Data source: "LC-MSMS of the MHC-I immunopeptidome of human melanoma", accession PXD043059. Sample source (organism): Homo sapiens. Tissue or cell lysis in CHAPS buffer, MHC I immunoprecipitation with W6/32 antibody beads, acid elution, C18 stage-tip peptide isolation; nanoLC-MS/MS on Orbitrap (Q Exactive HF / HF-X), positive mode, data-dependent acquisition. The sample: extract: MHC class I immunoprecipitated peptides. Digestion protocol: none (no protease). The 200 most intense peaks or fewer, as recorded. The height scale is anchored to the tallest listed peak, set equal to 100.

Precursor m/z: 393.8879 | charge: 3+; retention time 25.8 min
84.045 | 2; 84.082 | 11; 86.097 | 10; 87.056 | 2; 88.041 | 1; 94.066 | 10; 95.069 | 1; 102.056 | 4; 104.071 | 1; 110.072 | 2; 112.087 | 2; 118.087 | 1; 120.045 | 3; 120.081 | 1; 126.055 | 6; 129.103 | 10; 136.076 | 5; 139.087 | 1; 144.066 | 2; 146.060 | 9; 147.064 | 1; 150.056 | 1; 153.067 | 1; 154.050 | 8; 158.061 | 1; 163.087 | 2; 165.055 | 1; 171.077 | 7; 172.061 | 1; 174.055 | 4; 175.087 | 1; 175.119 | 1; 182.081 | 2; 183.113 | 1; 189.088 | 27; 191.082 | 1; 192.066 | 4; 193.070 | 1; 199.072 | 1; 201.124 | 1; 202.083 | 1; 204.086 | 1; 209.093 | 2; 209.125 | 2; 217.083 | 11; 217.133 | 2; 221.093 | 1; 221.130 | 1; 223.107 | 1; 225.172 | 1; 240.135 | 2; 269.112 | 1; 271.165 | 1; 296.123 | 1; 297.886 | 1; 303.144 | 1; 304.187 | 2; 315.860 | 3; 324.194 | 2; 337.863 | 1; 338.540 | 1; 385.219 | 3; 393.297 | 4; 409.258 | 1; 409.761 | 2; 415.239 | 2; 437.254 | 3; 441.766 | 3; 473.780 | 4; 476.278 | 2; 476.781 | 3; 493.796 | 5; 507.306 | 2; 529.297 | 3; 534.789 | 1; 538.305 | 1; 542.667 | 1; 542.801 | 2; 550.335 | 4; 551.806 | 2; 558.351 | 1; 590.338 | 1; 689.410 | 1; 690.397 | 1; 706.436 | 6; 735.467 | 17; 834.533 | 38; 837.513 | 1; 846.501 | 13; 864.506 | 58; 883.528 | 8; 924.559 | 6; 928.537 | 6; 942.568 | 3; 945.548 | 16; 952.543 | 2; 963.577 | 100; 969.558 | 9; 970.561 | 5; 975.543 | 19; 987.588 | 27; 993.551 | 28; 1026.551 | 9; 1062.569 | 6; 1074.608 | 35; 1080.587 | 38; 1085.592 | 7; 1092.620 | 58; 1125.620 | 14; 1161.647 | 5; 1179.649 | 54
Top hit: SEEKRIYRV
Confidence: almost certain
Alternatives: none found
Elemental formula: C51H86N16O16 | Monoisotopic mass: 1178.6408 Da | Precursor mass error: +0.9 ppm | Matched intensity: 47% | Bond coverage: 7 of 8 | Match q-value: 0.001 | Taxon: Homo sapiens | Order not shown by the fragments: Y7-R8
Ion assignments: 963.58: y7 | 1092.62: y8 | 1179.65: precursor | 834.53: y6 | 1074.61: y8-H2O | 189.09: a2 | 84.08: imm K-NH3 | 217.08: b2 | 86.10: imm L/I | 706.44: y5 | 1062.57: b8 | 136.08: imm Y | 550.34: y4 | 102.06: imm E | 473.78: y7-NH3++ | 437.25: y3 | 84.05: imm E-H2O | 112.09: imm R-NH3 | 409.26: y6-NH3++ | 689.41: y5-NH3 | 118.09: y1 | 199.07: b2-H2O | 538.31: y8-NH3++